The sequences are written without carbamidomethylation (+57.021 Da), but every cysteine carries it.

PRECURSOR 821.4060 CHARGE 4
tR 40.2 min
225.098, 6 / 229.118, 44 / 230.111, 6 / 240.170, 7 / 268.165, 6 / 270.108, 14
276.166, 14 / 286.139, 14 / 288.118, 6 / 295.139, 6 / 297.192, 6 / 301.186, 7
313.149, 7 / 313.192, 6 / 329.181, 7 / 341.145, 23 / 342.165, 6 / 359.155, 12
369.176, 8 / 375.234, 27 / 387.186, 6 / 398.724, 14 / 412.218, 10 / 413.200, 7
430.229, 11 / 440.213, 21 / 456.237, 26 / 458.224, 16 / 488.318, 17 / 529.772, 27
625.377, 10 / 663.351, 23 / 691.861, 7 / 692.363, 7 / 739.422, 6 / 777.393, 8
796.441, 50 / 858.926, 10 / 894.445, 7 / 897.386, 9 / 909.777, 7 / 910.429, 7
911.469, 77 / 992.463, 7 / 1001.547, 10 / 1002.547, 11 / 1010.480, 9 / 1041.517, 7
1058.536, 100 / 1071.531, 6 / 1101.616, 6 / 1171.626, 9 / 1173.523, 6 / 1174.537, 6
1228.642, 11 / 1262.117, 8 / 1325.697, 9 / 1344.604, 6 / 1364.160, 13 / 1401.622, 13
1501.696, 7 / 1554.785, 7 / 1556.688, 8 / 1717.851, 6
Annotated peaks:
m/z 225.098: SH internal
m/z 229.118: b2
m/z 230.111: GTA internal
m/z 268.165: PGI internal
m/z 270.108: EGT-H2O internal
m/z 276.166: y2
m/z 286.139: b3
m/z 288.118: EGT internal
m/z 313.192: y5²⁺
m/z 329.181: GTAV internal
m/z 359.155: EGTA internal
m/z 369.176: b4-H2O
m/z 375.234: y3
m/z 387.186: b4
m/z 398.724: y7²⁺
m/z 430.229: a5
m/z 440.213: b5-H2O
m/z 456.237: y8²⁺
m/z 458.224: b5
m/z 488.318: y4
m/z 529.772: y9²⁺
m/z 625.377: y5
m/z 663.351: y12²⁺
m/z 691.861: y13²⁺
m/z 692.363: y13²⁺ M+1
m/z 739.422: y6
m/z 777.393: y16²⁺
m/z 796.441: y7
m/z 858.926: y17²⁺
m/z 894.445: y8-NH3
m/z 911.469: y8
m/z 1041.517: y9-NH3
m/z 1058.536: y9
m/z 1171.626: y10
m/z 1228.642: y11
m/z 1325.697: y12
Possible sequences:
1. VEGTAVGFSFFSHSIYGGGGPGIFN[Deamidated]GNHIVTR: 0.99
PTMs: deamidation on N25 | Precursor error: +1.7 ppm | Explained intensity: 74% | Cleavages seen: 18 of 31 | Protein: Methyl-coenzyme M reductase I subunit beta (mcrB, O27236) | Location: 352-383 | Species: Methanothermobacter thermautotrophicus

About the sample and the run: Sample details: organism: SEM1b microbial consortium (Ruminiclostridium thermocellum, Coprothermobacter proteolyticus, Methanothermobacter thermautotrophicus and others); material: cells from culture; medium: spruce cellulose medium; time: 18 h. The protease here was trypsin. The measurements used Q Exactive as the mass spectrometer and HCD for fragmentation.